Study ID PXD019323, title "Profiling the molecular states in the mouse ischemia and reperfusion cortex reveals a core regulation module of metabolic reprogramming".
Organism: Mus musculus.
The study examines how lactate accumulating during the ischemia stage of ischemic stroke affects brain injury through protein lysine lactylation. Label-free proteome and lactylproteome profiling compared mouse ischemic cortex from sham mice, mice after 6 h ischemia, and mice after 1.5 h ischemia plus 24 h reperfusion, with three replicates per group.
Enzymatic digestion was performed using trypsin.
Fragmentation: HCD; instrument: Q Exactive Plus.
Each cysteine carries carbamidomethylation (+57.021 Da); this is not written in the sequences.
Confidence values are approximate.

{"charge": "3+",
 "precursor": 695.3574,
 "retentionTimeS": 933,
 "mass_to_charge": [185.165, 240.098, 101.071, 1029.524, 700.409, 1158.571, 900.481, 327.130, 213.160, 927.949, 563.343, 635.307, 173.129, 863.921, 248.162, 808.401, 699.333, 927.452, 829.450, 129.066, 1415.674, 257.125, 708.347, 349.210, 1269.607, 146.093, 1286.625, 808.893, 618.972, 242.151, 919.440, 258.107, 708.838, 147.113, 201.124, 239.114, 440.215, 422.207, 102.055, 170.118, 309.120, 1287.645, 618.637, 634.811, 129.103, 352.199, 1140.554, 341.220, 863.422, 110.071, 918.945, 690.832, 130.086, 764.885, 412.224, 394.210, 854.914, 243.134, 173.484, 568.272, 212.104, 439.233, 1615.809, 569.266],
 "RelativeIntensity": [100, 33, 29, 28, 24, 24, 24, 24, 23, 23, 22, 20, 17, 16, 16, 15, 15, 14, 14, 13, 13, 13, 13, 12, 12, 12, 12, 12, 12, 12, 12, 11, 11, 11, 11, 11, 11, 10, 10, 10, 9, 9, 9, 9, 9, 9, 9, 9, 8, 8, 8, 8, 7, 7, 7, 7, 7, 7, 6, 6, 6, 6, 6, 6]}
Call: VIQQSLEQEEAEHK(hib)TTK
Confidence: fairly high
PTMs: hydroxyisobutyrylation on K14; Elemental formula: C88H146N24O34; Mass error: +3.4 ppm; Matched intensity: 72%; Bonds covered: 15 of 16; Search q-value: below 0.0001; Protein: Rho-associated protein kinase 2 (Rock2, P70336); Location: 696-712
Peaks accounted for:
m/z 185.17: a2
m/z 101.07: imm(Q)
m/z 1029.52: y8
m/z 700.41: y5
m/z 1158.57: y9
m/z 900.48: y7
m/z 213.16: b2
m/z 927.95: y15-NH3++
m/z 563.34: y4
m/z 635.31: y10-NH3++
m/z 173.13: SL-CO internal
m/z 863.92: y14-NH3++
m/z 248.16: y2
m/z 808.40: y13++
m/z 699.33: y11-H2O++
m/z 927.45: y15-H2O++
m/z 829.45: y6
m/z 1415.67: y11
m/z 257.13: QQ internal
m/z 708.35: y11++
m/z 349.21: y3
m/z 1269.61: y10-NH3
m/z 1286.63: y10
m/z 242.15: IQ internal
m/z 919.44: b15++ M+1
m/z 147.11: y1
m/z 201.12: SL internal
m/z 102.06: imm(E)
m/z 634.81: y10-H2O++
m/z 129.10: y1-H2O
m/z 352.20: HK(hib) internal
m/z 1140.55: y9-H2O
m/z 341.22: b3
m/z 863.42: y14-H2O++
m/z 110.07: imm(H)
m/z 918.95: b15++
m/z 130.09: y1-NH3
m/z 764.89: y12++
m/z 243.13: LE internal
m/z 1615.81: y13